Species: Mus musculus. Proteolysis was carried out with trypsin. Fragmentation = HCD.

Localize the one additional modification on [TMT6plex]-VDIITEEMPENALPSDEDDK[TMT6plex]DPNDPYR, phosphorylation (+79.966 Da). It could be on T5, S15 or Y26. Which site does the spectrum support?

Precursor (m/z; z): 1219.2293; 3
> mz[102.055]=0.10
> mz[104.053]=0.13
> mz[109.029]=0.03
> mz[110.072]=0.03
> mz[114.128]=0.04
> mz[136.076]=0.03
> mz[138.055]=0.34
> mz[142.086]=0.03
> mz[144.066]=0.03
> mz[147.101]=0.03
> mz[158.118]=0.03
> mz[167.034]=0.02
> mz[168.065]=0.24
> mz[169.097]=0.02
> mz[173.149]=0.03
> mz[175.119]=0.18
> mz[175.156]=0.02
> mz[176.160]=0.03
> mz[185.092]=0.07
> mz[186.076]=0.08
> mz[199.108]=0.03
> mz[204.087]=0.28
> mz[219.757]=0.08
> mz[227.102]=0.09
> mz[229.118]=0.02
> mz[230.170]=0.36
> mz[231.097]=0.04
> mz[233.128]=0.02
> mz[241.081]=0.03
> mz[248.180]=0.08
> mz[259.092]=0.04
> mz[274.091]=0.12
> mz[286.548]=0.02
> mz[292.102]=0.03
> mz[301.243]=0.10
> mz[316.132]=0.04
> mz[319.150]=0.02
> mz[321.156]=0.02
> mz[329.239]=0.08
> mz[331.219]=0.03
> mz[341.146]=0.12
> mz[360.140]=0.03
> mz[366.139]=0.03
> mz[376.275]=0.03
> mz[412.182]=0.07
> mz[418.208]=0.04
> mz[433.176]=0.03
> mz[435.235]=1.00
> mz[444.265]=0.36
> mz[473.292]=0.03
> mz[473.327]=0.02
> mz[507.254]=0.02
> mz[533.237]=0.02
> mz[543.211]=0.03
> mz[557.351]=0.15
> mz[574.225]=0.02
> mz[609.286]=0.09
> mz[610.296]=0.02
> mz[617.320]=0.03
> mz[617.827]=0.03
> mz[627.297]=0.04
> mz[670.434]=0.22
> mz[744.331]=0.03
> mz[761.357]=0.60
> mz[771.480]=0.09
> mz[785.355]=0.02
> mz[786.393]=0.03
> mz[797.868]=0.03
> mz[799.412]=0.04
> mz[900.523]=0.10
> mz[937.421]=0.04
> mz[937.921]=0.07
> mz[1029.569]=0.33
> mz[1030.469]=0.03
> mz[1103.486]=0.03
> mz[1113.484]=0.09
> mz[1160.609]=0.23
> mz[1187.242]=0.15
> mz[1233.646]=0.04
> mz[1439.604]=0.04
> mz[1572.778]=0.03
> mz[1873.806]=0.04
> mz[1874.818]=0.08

The site turns out to be S15: [TMT6plex]-VDIITEEMPENALPS[Phospho]DEDDK[TMT6plex]DPNDPYR. It is S15, and not T5, that fits b_6 at 900.523, b_7 at 1029.569 and b_8 at 1160.609. The assignment to S15 agrees with y_3 at 435.235, y_6 at 761.357 and y_8 at 1233.646, while the assignment to Y26 does not.

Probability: 99%
Interpreted peaks: 435.235 y_3 | 761.357 y_6 | 230.170 intact tag | 444.265 b_2 | 1029.569 b_7 | 1160.609 b_8 | 670.434 b_4 | 175.119 y_1 | 557.351 b_3 | 104.053 immonium M | 341.146 internal PEN | 301.243 a_1 | 900.523 b_6 | 102.055 immonium E | 227.102 internal PE | 771.480 b_5 | 329.239 b_1 | 937.921 y_14-H3PO4^2 M+1 | 412.182 internal PENA | 937.421 y_14-H3PO4^2 | 418.208 y_3-NH3 | 259.092 internal EE | 231.097 internal TE | 1233.646 y_8 | 241.081 internal EE-H2O | 617.827 y_8^2 M+1 | 744.331 y_6-NH3 | 199.108 internal PE-CO | 473.292 internal DK[TMT6plex] | 617.320 y_8^2 | 360.140 internal TEE | 136.076 immonium Y | 229.118 internal DI | 321.156 y_2-NH3 | 533.237 y_4-NH3